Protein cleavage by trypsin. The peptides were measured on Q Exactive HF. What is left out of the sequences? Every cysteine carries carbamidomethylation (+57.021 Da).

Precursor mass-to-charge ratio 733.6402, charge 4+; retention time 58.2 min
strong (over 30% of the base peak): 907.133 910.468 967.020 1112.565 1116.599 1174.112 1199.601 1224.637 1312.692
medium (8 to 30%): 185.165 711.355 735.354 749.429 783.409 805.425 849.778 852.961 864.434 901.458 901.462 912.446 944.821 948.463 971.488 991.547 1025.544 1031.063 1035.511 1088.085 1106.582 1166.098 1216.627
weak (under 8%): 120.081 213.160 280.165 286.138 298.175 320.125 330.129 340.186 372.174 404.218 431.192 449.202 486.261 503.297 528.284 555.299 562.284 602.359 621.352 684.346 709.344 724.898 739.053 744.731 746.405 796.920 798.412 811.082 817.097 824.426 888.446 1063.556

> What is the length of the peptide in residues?
It contains 26 residues.

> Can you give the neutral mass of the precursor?
Taking the proton mass 1.00728 off the m/z and then multiplying by 4 gives 2930.532 Da.

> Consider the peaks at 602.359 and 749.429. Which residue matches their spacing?
That is a gap of 147.070, so it matches phenylalanine (F) (residue mass 147.068).

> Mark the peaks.
503.30 = y4; 602.36 = y5; 749.43 = y6; 991.55 = y8; 1106.58 = y9; 852.96 = y14^2+; 910.47 = y15^2+; 967.02 = y16^2+; 1031.06 = y17^2+; 1088.09 = y18^2+; 1116.60 = y19^2+; 744.73 = y19^3+; 1174.11 = y20^2+; 1224.64 = y21^2+; 849.78 = y22^3+; 907.13 = y24^3+; 944.82 = y25^3+; 213.16 = b2; 1035.51 = b19^2+; 486.26 = y4-NH3; 901.46 = y15-H2O^2+; 185.17 = a2; 286.14 = int(LGD); 120.08 = imm F

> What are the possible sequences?
VLGDVTDGNKLDTLREVDEIFVNTIR
Posterior probability: 0.99
Not ruled out: none
Probable second peptide in the scan: IEEIPEIPLVLSDDVQSVAK, 3+, precursor 732.07. Ions: 372.17 = b3; 711.36 = b6; 746.41 = y7; 948.46 = y9